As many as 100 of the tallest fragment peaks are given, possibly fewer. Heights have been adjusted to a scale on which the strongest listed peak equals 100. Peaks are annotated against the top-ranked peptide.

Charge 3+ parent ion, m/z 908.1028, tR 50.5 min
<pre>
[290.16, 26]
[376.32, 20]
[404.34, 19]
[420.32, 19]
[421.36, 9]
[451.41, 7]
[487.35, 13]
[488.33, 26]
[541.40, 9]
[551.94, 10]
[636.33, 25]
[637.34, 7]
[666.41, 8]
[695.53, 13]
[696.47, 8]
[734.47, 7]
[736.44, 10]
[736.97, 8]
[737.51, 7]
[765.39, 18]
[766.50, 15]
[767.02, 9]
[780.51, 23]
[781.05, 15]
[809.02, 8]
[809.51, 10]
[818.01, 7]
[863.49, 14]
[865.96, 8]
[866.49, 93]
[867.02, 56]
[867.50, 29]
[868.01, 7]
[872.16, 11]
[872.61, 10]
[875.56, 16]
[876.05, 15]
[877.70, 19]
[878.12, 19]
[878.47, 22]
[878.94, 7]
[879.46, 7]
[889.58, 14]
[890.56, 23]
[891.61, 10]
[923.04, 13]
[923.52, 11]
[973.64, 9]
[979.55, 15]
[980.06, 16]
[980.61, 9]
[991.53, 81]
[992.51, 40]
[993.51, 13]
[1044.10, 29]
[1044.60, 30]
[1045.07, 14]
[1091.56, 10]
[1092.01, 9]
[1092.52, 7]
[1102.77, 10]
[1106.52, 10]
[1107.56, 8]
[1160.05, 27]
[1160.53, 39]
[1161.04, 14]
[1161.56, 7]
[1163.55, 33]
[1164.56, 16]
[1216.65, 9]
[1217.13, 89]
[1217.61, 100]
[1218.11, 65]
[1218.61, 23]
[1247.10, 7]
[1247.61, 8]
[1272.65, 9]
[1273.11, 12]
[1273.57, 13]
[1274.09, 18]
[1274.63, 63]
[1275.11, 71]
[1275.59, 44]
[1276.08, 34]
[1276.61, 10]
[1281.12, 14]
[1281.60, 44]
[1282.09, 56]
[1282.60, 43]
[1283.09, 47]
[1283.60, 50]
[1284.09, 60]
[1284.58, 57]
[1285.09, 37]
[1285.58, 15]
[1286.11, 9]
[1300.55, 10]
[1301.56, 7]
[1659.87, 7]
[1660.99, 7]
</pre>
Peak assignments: 290.16 = y2 +DR; 636.33 = y5 +C(+57.02)AD; 765.39 = y6 +E; 878.47 = y7 +L; 991.53 = y8 +L; 1106.52 = y9 +D; 1163.55 = y10 +G; 1300.55 = y11 +H; 875.56 = y14++ +EC(+57.02)C(+57.02); 1091.56 = y15++ +K(+304.21); 404.34 = b1 +(+304.21)-V; 541.40 = b2 +H; 973.64 = b3 +K(+304.21); 1102.77 = b4 +E; 551.94 = b4++; 780.51 = b7++ +C(+57.02)C(+57.02)H; 809.02 = b8++ +G; 866.49 = b9++ +D; 923.04 = b10++ +L; 979.55 = b11++ +L; 1044.10 = b12++ +E; 1217.13 = b15++ +C(+57.02)AD; 1274.63 = b16++ +D; 376.32 = a1; 487.35 = b3++ or y8-H2O++; 1160.05 = y16++ or b14++; 637.34 = y5 13C; 992.51 = y8 13C; 1107.56 = y9 13C; 1164.56 = y10 13C; 1301.56 = y11 13C
Leading candidate: (+304.21)-VHK(+304.21)EC(+57.02)C(+57.02)HGDLLEC(+57.02)ADDR (0.99)
Bonds covered: 13 of 16 | From protein: Albumin (ALB, P02769) | Protein positions: 264-280 | Protein's organism: Bos taurus | Precursor neutral mass: 2721.287 Da

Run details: Source species: Homo sapiens. Proteins were subjected to digestion with trypsin. Peptides were fragmented with CID. Fragment masses are of low resolution, good to about 0.5 m/z.